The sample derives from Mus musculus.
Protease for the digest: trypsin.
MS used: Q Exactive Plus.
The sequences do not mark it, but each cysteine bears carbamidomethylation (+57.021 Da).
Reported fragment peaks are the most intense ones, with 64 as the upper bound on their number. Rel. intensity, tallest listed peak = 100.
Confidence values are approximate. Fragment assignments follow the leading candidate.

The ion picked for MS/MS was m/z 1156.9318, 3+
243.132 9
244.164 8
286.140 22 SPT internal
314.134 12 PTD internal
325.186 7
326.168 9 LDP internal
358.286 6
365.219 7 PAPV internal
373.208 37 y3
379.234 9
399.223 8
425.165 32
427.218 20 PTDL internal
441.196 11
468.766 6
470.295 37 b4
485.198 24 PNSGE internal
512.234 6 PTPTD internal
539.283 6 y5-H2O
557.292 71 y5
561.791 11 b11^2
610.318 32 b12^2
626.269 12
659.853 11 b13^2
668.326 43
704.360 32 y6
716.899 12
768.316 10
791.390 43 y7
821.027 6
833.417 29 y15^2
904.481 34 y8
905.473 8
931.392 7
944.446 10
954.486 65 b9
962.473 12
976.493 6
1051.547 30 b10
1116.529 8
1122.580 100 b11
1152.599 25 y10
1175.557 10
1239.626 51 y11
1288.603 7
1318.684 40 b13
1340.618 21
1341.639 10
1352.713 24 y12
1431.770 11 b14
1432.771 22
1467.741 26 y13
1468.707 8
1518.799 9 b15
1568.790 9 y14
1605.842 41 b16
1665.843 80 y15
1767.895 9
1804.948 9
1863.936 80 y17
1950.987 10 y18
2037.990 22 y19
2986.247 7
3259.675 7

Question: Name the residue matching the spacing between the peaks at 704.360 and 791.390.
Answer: A residue mass of 87.032, that of serine (S), matches the observed gap of 87.030.

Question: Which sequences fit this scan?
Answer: KILDPNSGEPAPVLSSPTPTDLSTFLSFPSPEK 99%